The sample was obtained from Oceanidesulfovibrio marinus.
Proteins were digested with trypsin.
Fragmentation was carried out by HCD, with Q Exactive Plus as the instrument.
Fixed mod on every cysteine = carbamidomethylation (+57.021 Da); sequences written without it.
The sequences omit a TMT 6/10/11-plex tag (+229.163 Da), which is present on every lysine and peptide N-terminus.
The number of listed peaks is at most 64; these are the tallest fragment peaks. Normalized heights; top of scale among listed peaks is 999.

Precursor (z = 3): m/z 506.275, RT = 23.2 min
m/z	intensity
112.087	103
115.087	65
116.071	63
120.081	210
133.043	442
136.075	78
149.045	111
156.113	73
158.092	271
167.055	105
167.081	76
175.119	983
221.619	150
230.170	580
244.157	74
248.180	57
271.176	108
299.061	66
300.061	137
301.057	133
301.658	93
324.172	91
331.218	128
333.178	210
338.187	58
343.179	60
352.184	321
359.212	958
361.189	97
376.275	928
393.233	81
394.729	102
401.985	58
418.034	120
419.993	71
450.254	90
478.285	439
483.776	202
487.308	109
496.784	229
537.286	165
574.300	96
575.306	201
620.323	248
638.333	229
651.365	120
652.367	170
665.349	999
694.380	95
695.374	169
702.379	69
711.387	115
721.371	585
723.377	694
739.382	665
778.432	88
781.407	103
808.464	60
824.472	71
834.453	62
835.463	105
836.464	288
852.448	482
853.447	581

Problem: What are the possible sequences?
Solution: {"YGSTTLCEK": "high, 99%"}

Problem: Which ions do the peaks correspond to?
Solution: 133.043 (imm(C(cam))), 136.075 (imm(Y)), 230.170 (intact tag), 244.157 (y2-H2O^2+), 324.172 (y3-H2O^2+), 333.178 (y3^2+), 376.275 (y1), 393.233 (b1), 450.254 (b2), 487.308 (y2-H2O), 537.286 (b3), 620.323 (b4-H2O), 638.333 (b4), 665.349 (y3), 711.387 (a5), 721.371 (b5-H2O), 739.382 (b5), 778.432 (y4), 834.453 (b6-H2O)

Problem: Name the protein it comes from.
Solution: Uncharacterized protein (DQK91_19975, A0A6P1ZBJ6), residues 71 to 79.

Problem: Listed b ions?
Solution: b1, b2, b3, b4 and b5.